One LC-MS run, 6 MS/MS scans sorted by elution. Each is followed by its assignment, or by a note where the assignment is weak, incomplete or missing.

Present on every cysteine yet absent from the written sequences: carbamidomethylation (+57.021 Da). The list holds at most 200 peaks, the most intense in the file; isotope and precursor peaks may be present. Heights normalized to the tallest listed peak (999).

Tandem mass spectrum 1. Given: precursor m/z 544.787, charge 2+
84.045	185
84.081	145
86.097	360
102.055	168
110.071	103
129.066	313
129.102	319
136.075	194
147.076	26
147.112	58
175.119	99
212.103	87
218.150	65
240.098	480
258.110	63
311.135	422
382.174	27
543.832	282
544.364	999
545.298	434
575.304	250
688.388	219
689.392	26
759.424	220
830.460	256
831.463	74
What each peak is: 147.112 y1 | 218.150 y2 | 575.304 y5 | 688.388 y6 | 759.424 y7 | 830.460 y8 | 258.110 b2 | 129.102 y1-H2O | 240.098 b2-H2O | 311.135 b3-H2O | 382.174 b4-H2O | 102.055 a1 | 84.045 imm E-H2O | 84.081 imm K-NH3 | 86.097 imm L/I | 689.392 y6+i | 831.463 y8+i
Hits:
- EQAALDELAK at M+1 (0.99)

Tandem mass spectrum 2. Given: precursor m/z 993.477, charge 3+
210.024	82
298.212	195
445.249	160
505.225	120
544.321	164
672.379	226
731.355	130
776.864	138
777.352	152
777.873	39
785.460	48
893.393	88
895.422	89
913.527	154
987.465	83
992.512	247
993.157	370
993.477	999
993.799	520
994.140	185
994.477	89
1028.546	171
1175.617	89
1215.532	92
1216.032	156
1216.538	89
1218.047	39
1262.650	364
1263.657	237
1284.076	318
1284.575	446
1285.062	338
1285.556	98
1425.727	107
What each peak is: 445.249 y4 | 544.321 y5 | 672.379 y6 | 785.460 y7 | 913.527 y8 | 1028.546 y9 | 1175.617 y10 | 1262.650 y11 | 1425.727 y12 | 1215.532 y21²⁺ | 1284.076 y22²⁺ | 298.212 b3 | 776.864 b14²⁺ | 893.393 b16-NH3²⁺ | 987.465 p-NH3³⁺ | 1216.032 y21²⁺+i | 1216.538 y21²⁺+2i | 1263.657 y11+i | 1284.575 y22²⁺+i
Hits:
- LALIHEDRDGNSACYSFDQLQVQAAR at M+1 (0.80)
- LALIHEDRDGN[Deamidated]SACYSFDQLQVQAAR (0.05)

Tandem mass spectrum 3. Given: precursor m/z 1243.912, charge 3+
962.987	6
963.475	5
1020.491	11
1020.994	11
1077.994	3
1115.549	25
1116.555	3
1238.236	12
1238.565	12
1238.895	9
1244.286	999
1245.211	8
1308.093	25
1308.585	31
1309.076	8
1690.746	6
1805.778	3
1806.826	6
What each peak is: 962.987 y17²⁺ | 1020.491 y18²⁺ | 1077.994 y19²⁺ | 1308.093 y24²⁺ | 1115.549 b10 | 1690.746 b16 | 1805.778 b17 | 1238.236 p-NH3³⁺ | 1020.994 y18²⁺+i | 1116.555 b10+i | 1238.565 p-NH3³⁺+i | 1238.895 p-NH3³⁺+2i | 1308.585 y24²⁺+i | 1309.076 y24²⁺+2i
Hits:
- MRELALQSAN[Deamidated]GSNSDDDRASMQQEFTALSGELTR (0.55)
- anything else (0.45)

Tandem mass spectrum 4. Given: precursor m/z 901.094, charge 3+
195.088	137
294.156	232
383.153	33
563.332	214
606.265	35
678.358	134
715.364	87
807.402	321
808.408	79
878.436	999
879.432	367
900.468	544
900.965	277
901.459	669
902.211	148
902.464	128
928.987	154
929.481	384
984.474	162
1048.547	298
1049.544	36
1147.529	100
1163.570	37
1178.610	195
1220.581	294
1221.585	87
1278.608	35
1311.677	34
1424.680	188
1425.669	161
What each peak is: 563.332 y5 | 678.358 y6 | 807.402 y7 | 878.436 y8 | 1048.547 y10 | 1163.570 y11 | 1220.581 y12 | 1424.680 y14 | 195.088 b2 | 294.156 b3 | 984.474 b9 | 1147.529 b10 | 808.408 y7+i | 879.432 y8+i | 1049.544 y10+i | 1221.585 y12+i
Hits:
- GHVPFLDM[Oxidation]AYQGFGDGIAEDAFAVR at M+2 (0.98)

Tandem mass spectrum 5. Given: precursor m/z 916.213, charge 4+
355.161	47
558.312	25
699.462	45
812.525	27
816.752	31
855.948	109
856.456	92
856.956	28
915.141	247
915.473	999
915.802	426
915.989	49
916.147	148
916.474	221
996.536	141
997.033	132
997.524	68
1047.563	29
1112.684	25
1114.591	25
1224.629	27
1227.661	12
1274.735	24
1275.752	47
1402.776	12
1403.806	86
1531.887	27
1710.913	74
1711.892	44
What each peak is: 1114.591 y9 | 1227.661 y10 | 1710.913 y14 | 855.948 y14²⁺ | 996.536 y17²⁺ | 355.161 EPQ internal | 856.456 y14²⁺+i | 856.956 y14²⁺+2i | 997.033 y17²⁺+i
Hits:
- TTSPTAVEPAEEPQETPALPWAELTAEHFQLLR at M+2 (0.55)
- anything else (0.45)

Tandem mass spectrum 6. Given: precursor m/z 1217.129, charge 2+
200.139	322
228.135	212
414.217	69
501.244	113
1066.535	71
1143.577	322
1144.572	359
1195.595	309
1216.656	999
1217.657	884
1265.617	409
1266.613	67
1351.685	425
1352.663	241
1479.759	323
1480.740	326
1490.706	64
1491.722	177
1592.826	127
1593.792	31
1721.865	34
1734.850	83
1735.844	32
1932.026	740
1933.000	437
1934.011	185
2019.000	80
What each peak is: 1066.535 y10 | 1195.595 y11 | 1351.685 y13 | 1479.759 y14 | 1592.826 y15 | 1721.865 y16 | 1932.026 y18 | 228.135 b2 | 414.217 b3 | 501.244 b4 | 200.139 a2
Hits:
- NIWSPLELQGVESFESGSAILR at M+1 (0.45)
- NIWSPLEIQGVESFESGSAILR at M+1 (0.45)

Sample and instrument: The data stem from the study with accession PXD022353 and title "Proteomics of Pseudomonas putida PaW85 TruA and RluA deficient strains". The biological material was derived from Pseudomonas putida KT2440. Conditions of this sample: strain: PaW85 (KT2440 isogenic); material: whole cells; genotype: truA deletion; medium: M9 glucose + casamino acids; time: mid-log phase. The proteins were cleaved with trypsin. The instrument used was LTQ Orbitrap XL.